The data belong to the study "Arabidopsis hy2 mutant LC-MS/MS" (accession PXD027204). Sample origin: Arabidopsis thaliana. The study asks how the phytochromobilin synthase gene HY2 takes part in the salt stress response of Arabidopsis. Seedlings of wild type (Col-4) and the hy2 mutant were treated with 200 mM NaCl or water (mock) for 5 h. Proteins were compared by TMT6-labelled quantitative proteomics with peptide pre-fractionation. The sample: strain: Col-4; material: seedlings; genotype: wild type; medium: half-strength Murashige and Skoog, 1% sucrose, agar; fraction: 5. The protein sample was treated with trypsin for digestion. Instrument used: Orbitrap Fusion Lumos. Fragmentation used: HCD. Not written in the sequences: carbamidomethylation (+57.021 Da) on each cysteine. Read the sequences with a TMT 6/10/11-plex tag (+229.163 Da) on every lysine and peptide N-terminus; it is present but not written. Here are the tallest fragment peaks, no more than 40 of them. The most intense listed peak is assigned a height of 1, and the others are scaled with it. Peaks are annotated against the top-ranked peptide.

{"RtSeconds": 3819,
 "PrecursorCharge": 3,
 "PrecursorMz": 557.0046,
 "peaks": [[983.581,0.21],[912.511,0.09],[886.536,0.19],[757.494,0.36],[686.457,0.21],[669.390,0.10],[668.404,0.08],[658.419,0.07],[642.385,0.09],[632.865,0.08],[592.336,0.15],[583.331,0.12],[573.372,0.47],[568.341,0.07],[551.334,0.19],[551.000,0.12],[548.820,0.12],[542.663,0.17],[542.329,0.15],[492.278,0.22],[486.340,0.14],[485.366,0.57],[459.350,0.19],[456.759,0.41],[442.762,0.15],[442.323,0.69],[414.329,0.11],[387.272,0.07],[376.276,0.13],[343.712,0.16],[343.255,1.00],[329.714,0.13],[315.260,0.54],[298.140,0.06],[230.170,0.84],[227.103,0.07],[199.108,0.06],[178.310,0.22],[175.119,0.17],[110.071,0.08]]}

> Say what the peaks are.
175.119 → y1
199.108 → TP internal
227.103 → PE internal
230.170 → tag ion
298.140 → PEA internal
343.712 → b5++
387.272 → y3
456.759 → b7++
486.340 → y4
492.278 → b8++
548.820 → b9++
551.000 → parent-H2O+++
551.334 → parent-NH3+++
568.341 → b4-NH3
573.372 → y5
583.331 → b10-H2O++
592.336 → b10++
632.865 → b11-H2O++
668.404 → b5-H2O
669.390 → b5-NH3
686.457 → y6
757.494 → y7
886.536 → y8
912.511 → b7
983.581 → y9

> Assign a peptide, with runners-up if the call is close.
1. RGAATPEALSVVLR | confident

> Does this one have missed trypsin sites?
1 found, after R1.

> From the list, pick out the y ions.
y1, y3, y4, y5, y6, y7, y8 and y9.

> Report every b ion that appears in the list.
b5, b7, b8, b9 and b10.